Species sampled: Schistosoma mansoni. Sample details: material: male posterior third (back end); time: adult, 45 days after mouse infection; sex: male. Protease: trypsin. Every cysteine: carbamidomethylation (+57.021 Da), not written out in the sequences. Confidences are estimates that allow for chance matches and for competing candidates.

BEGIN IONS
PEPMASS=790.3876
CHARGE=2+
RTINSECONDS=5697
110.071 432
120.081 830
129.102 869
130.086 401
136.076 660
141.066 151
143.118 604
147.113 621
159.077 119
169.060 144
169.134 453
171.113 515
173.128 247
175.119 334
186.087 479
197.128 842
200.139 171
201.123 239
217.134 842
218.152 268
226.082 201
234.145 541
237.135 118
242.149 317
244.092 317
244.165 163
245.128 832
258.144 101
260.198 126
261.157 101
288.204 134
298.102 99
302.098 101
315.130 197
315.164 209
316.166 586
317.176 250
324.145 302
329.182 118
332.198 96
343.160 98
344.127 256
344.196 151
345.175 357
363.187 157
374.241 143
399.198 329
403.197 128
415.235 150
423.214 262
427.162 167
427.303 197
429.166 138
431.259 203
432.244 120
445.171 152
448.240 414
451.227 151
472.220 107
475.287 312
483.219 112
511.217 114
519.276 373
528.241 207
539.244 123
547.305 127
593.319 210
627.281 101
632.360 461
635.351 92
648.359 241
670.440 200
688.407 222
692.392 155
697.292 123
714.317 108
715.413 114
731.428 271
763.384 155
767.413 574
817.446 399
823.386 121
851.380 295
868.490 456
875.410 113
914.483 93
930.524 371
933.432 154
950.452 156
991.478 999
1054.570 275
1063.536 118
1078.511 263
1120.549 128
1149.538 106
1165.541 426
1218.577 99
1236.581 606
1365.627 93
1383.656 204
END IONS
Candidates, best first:
1) VPFASSPMDTVTEAK (0.99)
Modified residues: none; Molecular formula: C69H110N16O24S; Calculated mass: 1578.7600 Da; Precursor error: +0.4 ppm; Share of listed intensity explained: 35%; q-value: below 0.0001; Measured neutral mass: 1578.761 Da; Stretches of unproven order: V1-P2, P7-M8, T12-E13
Peak labels: 120.081 imm(F), 129.102 y1-H2O, 130.086 y1-NH3, 147.113 y1, 169.134 a2, 197.128 b2, 200.139 y2-H2O, 201.123 y2-NH3, 218.152 y2, 316.166 internal PFA, 329.182 y3-H2O, 343.160 internal ASSP, 344.127 internal PMD, 344.196 b3, 403.197 internal PFAS, 415.235 b4, 448.240 y4, 547.305 y5, 648.359 y6, 763.384 y7, 991.478 y9, 1078.511 y10, 1165.541 y11, 1218.577 y12-H2O, 1236.581 y12, 1365.627 y13-H2O, 1383.656 y13